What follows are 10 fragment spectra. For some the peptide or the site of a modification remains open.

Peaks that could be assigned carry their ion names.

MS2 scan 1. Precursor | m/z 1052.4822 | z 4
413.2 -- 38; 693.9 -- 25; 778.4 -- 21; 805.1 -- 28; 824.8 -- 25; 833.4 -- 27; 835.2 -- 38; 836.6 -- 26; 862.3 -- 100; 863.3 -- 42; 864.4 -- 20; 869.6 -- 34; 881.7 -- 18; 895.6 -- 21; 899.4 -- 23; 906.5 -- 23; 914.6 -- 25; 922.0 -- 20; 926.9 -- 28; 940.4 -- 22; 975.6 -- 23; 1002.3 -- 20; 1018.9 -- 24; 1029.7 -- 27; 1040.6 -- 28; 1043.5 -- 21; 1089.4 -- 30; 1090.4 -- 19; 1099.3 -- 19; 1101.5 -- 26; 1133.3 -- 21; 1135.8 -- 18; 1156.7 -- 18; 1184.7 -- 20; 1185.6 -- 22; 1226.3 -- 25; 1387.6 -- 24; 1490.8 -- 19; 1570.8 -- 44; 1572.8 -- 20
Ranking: none found

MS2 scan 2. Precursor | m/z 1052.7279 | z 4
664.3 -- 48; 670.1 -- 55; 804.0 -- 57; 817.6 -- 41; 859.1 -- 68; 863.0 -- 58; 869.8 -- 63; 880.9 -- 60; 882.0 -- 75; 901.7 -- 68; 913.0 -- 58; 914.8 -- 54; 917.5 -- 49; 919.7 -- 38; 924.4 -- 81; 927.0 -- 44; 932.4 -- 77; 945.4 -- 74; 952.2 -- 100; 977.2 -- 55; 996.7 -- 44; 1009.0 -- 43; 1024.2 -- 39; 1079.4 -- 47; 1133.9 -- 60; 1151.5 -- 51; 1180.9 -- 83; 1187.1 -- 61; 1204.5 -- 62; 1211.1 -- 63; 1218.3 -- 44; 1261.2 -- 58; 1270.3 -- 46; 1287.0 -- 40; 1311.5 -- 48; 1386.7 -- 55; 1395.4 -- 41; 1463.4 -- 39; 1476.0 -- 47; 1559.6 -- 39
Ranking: no peptide assigned

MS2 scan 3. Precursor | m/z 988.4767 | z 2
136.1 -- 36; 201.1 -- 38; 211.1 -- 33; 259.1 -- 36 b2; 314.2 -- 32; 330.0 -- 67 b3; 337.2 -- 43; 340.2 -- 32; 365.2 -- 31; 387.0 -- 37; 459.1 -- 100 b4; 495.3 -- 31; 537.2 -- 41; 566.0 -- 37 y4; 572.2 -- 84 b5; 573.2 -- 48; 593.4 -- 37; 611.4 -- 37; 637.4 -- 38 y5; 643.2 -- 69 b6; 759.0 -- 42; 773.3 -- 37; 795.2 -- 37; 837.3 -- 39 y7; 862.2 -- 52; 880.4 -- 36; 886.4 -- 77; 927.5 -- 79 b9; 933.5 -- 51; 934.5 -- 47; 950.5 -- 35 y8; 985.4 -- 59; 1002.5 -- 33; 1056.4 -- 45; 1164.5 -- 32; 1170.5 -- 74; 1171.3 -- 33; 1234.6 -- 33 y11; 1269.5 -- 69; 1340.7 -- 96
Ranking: {"[-17.0265]-QM[+15.9949]AEIAVNAVLTVADM[+15.9949]ER": "firm, 99%"}
PTMs: ammonia loss on the N-terminus, oxidation on M2 and oxidation on M16 | Mass error: -0.1 ppm

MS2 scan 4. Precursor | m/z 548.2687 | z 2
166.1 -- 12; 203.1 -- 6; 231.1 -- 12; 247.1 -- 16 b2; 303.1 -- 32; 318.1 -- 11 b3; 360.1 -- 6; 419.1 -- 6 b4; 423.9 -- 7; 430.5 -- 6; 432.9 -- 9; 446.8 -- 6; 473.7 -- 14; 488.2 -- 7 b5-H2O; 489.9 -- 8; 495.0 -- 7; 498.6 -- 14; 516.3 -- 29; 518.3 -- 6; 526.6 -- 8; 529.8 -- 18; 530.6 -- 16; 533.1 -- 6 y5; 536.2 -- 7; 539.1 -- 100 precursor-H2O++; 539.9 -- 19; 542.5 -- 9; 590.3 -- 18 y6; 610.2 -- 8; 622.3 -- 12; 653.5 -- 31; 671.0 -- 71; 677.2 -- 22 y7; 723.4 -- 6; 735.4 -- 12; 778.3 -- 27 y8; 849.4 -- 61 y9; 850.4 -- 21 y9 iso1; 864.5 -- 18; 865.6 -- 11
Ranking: {"VM[+15.9949]ATSGCAAIR": "firm, 99%"}
PTMs: oxidation on M2 | Mass error: +1.5 ppm

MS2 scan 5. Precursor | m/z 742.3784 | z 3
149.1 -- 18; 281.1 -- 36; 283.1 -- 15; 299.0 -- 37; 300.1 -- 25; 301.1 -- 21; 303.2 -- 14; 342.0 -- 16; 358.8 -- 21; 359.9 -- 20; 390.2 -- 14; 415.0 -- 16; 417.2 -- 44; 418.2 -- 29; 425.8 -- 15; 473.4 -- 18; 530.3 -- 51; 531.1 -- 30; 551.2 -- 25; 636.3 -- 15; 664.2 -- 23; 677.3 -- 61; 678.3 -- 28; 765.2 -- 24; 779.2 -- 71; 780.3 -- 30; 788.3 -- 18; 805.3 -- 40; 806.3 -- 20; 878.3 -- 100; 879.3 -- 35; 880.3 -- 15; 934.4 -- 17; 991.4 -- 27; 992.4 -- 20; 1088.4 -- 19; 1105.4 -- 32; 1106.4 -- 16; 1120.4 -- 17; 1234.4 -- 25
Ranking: no peptide assigned

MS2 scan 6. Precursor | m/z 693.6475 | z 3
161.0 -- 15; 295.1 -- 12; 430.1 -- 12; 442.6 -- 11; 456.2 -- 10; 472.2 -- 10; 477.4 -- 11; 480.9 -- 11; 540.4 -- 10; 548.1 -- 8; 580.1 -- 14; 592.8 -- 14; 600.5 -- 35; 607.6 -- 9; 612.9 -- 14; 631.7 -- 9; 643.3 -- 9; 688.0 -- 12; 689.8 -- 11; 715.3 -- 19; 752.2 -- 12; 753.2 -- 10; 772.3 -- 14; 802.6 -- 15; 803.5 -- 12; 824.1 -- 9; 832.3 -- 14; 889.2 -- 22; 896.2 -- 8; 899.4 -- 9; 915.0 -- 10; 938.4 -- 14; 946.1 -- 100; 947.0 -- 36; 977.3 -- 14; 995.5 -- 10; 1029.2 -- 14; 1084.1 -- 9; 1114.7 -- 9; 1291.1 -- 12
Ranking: unknown

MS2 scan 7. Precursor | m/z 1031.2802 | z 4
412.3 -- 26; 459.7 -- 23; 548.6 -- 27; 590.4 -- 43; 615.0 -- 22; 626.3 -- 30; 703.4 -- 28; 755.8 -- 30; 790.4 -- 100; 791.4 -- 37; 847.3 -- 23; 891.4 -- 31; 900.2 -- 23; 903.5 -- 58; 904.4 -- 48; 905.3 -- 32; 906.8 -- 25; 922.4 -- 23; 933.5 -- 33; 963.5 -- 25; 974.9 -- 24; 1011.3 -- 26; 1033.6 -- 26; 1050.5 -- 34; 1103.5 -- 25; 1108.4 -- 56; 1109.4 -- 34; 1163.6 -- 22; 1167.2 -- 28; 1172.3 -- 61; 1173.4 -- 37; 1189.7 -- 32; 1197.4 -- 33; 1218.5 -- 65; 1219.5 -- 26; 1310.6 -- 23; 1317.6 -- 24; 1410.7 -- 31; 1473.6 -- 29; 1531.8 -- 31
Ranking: none found

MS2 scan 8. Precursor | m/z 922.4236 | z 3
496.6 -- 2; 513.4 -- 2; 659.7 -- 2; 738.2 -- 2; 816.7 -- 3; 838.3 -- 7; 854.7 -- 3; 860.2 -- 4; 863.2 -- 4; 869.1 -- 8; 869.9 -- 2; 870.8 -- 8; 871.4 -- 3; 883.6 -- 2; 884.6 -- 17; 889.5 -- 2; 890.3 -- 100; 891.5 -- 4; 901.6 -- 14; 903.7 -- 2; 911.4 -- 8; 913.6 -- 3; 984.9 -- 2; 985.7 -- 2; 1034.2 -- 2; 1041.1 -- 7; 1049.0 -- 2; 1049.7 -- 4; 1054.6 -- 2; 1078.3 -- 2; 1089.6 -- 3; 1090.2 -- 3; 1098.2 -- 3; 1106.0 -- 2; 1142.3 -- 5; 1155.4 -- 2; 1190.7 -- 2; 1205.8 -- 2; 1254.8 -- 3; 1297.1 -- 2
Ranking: no peptide assigned

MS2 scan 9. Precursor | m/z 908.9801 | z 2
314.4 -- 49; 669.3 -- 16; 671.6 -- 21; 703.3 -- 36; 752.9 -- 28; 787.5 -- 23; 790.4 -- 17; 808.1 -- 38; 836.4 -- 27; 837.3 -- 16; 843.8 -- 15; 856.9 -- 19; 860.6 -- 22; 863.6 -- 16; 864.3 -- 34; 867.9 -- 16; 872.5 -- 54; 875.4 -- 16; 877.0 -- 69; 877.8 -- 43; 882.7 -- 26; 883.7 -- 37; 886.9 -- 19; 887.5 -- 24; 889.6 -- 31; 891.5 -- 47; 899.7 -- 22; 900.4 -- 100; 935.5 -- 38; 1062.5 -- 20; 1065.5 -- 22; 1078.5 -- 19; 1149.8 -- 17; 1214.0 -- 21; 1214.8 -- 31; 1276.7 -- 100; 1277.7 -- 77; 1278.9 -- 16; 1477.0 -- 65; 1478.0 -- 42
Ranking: no peptide assigned

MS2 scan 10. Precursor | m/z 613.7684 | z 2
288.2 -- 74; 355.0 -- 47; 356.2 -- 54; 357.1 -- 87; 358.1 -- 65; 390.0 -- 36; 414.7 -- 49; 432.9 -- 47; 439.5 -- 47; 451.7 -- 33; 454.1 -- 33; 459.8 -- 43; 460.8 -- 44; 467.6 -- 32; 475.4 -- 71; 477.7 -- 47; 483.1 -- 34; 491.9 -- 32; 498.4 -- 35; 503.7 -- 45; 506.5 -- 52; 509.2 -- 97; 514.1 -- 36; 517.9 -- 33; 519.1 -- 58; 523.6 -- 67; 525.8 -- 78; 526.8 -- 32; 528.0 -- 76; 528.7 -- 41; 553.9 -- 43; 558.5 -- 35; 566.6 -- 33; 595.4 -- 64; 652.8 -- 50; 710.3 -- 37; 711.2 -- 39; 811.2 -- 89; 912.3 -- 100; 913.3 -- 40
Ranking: no confident match

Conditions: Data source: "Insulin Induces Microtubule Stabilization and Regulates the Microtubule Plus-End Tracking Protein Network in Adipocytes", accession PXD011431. Organisms in this study: Rattus norvegicus and Mus musculus. The study asks how insulin regulates microtubules and the plus-end tracking protein network, centred on CLASP2 and G2L1, in 3T3-L1 adipocytes. Targeted phosphoproteomics of immunoprecipitated proteins in insulin-treated versus untreated cells, and G2L1 interactome studies, were done by gel-based LC-MS. Expect fragment mass errors of up to 0.5 m/z.